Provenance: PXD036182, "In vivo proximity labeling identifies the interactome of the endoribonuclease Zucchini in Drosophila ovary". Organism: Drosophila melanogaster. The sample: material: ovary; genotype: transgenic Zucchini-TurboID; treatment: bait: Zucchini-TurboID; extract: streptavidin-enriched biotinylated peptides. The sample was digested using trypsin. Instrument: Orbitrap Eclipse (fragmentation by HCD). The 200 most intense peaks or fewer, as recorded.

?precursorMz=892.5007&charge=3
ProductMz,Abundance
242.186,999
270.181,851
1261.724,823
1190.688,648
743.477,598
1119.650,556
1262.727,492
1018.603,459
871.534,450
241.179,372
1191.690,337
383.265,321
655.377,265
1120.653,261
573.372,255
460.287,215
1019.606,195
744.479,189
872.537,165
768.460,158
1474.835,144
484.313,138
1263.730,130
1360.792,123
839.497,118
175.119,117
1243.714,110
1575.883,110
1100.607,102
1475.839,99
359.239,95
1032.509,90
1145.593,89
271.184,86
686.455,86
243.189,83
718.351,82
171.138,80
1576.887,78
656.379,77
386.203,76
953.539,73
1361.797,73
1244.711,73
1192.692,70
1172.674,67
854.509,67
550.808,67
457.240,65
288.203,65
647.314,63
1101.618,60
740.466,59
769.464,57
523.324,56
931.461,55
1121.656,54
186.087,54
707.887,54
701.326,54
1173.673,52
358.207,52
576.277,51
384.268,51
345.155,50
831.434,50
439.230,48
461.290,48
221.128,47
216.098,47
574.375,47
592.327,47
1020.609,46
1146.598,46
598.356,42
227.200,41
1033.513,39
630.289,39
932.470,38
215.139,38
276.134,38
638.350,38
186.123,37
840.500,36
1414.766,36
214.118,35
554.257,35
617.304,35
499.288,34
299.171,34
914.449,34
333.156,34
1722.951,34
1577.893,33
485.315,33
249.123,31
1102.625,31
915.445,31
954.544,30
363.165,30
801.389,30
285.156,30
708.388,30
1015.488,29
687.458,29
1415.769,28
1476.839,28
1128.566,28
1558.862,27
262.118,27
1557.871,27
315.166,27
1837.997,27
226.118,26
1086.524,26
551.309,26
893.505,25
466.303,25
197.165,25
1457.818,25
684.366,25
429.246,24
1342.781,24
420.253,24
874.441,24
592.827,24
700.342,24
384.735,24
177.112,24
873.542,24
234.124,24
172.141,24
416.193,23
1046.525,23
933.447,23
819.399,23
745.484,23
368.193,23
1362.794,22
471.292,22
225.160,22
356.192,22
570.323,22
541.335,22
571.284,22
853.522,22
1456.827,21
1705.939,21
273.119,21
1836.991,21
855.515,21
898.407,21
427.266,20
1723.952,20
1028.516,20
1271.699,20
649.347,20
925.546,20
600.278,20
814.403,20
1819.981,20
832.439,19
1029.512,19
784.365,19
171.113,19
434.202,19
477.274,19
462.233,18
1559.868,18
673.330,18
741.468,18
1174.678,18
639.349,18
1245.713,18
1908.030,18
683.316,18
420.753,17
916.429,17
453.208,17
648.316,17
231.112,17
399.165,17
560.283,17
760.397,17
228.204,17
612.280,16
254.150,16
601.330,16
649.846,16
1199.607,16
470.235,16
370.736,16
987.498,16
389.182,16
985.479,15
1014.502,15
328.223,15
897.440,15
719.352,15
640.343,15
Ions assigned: 171.113 [internal-GI] | 175.119 [y1] | 186.087 [internal-AN] | 186.123 [internal-NV-CO] | 214.118 [internal-NV] | 215.139 [internal-IT] | 216.098 [internal-TN] | 221.128 [internal-FT-CO] | 231.112 [internal-FT-H2O] | 234.124 [internal-NF-CO] | 242.186 [a2] | 243.189 [a2 iso1] | 249.123 [internal-FT] | 262.118 [internal-NF] | 270.181 [b2] | 271.184 [b2 iso1] | 273.119 [internal-TGGG] | 276.134 [internal-FQ] | 285.156 [internal-NVA] | 288.203 [y2] | 299.171 [internal-IAN] | 315.166 [internal-TNV] | 328.223 [internal-LIT] | 333.156 [internal-ANF] | 345.155 [internal-NFT-H2O] | 356.192 [internal-GIAN] | 359.239 [y3] | 363.165 [internal-NFT] | 383.265 [b3] | 384.268 [b3 iso1] | 386.203 [internal-TNVA] | 427.266 [y8-H2O^2] | 434.202 [internal-ANFT] | 460.287 [y4] | 461.290 [y4 iso1] | 462.233 [internal-FTNV] | 466.303 [b4-H2O] | 484.313 [b4] | 485.315 [b4 iso1] | 523.324 [b5-H2O] | 541.335 [b5] | 573.372 [y5] | 574.375 [y5 iso1] | 598.356 [b6] | 655.377 [b7] | 656.379 [b7 iso1] | 686.455 [y6] | 687.458 [y6 iso1] | 740.466 [a8] | 741.468 [a8 iso1] | 743.477 [y7] | 744.479 [y7 iso1] | 745.484 [y7 iso2] | 768.460 [b8] | 769.464 [b8 iso1] | 839.497 [b9] | 840.500 [b9 iso1] | 853.522 [y8-H2O] | 854.509 [y8-NH3] | 855.515 [y8-NH3 iso1] | 871.534 [y8] | 872.537 [y8 iso1] | 873.542 [y8 iso2] | 925.546 [a10] | 953.539 [b10] | 954.544 [b10 iso1] | 1018.603 [y9] | 1019.606 [y9 iso1] | 1020.609 [y9 iso2] | 1100.607 [b11] | 1101.618 [b11 iso1] | 1102.625 [b11 iso2] | 1119.650 [y10] | 1120.653 [y10 iso1] | 1121.656 [y10 iso2] | 1172.674 [y11-H2O] | 1173.673 [y11-H2O iso1] | 1174.678 [y11-H2O iso2] | 1190.688 [y11] | 1191.690 [y11 iso1] | 1192.692 [y11 iso2] | 1243.714 [y12-H2O] | 1244.711 [y12-H2O iso1] | 1245.713 [y12-H2O iso2] | 1261.724 [y12] | 1262.727 [y12 iso1] | 1263.730 [y12 iso2] | 1342.781 [y13-H2O] | 1360.792 [y13] | 1361.797 [y13 iso1] | 1362.794 [y13 iso2] | 1414.766 [b14] | 1415.769 [b14 iso1] | 1456.827 [y14-H2O] | 1457.818 [y14-NH3] | 1474.835 [y14] | 1475.839 [y14 iso1] | 1476.839 [y14 iso2] | 1557.871 [y15-H2O] | 1558.862 [y15-H2O iso1] | 1559.868 [y15-H2O iso2] | 1575.883 [y15] | 1576.887 [y15 iso1] | 1577.893 [y15 iso2] | 1705.939 [y16-NH3] | 1722.951 [y16] | 1723.952 [y16 iso1] | 1819.981 [y17-NH3] | 1836.991 [y17] | 1837.997 [y17 iso1] | 1908.030 [y18]
Proposed sequence: (+57.02)-VLITGGGIANFTNVAATFQGIITALR (medium)